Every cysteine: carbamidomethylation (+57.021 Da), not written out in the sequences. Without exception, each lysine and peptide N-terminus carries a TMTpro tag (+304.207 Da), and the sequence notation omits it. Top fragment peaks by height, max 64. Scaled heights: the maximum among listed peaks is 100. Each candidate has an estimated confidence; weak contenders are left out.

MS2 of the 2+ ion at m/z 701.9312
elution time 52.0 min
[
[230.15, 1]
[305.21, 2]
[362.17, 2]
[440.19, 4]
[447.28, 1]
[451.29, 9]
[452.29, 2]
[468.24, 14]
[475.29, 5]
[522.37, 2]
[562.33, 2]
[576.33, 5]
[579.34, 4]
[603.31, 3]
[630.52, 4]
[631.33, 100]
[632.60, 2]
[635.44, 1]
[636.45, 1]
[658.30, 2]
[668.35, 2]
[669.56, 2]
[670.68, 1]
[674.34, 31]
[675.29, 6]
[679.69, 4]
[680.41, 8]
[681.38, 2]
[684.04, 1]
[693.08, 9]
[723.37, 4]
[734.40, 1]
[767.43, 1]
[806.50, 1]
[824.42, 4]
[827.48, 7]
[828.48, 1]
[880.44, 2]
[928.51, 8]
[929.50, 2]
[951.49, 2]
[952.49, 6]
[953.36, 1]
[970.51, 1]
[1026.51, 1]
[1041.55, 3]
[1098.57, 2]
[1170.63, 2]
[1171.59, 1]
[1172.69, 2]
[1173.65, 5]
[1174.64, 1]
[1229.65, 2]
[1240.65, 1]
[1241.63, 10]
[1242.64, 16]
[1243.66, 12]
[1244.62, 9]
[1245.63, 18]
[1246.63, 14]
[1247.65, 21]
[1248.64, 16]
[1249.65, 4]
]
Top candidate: GLTFTQK - fairly confident, 90%
Modifications: only the fixed ones | Chemical formula: C52[13C]14H109N11[15N]4O17 | Theoretical neutral mass: 1401.8477 Da | Error: +0.1 ppm | Share of listed intensity explained: 20% | Cleavages seen: 6 of 6 | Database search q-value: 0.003 | Observed mass: 1401.848 Da
Marked peaks: y1+ = 451.29; y2+ = 579.34; y3+ = 680.41; y4+ = 827.48; y5+ = 928.51; y6+ = 1041.55; b1+ = 362.17; b2+ = 475.29; b3+ = 576.33; b4+ = 723.37; b5+ = 824.42; b6+ = 952.49; precursor-H2O++ = 693.08; y1+ isotope = 452.29; y3+ isotope = 681.38; y4+ isotope = 828.48; y5+ isotope = 929.50; b6+ isotope = 953.36

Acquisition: Origin (species): Homo sapiens. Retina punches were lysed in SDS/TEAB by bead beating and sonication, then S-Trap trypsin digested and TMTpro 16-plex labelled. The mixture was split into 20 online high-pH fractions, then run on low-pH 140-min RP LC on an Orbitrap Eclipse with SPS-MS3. The sample: material: retina (macular punch inferior to fovea); mixed in multiplex: post-mortem interval 12 h and 18 h, 7 donors; fraction: high pH fraction 32% acetonitrile. The protease here was trypsin. Acquisition details: instrument Orbitrap Eclipse, fragmentation CID. The fragment scans are low resolution (about ±0.5 m/z).